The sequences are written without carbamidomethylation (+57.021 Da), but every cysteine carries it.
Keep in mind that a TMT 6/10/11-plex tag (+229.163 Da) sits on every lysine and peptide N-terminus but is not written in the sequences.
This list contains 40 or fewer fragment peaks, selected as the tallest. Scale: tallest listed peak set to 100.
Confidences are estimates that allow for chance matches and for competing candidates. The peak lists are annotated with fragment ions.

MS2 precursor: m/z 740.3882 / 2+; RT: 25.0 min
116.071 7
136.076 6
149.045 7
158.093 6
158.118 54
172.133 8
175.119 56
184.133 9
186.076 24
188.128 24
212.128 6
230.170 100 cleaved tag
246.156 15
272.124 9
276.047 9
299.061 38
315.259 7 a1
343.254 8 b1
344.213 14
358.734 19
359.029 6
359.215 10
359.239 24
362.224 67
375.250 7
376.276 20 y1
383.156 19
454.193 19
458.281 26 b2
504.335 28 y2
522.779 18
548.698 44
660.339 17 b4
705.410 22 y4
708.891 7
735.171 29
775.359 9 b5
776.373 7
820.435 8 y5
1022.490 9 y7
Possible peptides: {"LDSDDSNQK": "near certain, 99%"}
Elemental formula: C55[13C]8H104N14[15N]2O24
Mass error: +0.0 ppm
Matched intensity: 31%
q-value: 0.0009
From protein: Ubiquitin-associated protein 1 (Ubap1, Q8BH48)
Protein's organism: Mus musculus
Observed mass: 1478.762 Da
Order not shown by the fragments: S3-D4, S6-N7

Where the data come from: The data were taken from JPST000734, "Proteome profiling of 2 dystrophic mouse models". This one is from Mus musculus. Sample conditions: strain: C57BL/6 background; material: tibialis anterior muscle; health: mixed: healthy and Duchenne muscular dystrophy models; multiplexed genotypes: wild type, mdx, mdx52 (3 mice each); fraction: IEF fraction 08. Enzyme: trypsin. Mass spectrometer Q Exactive, fragmentation HCD.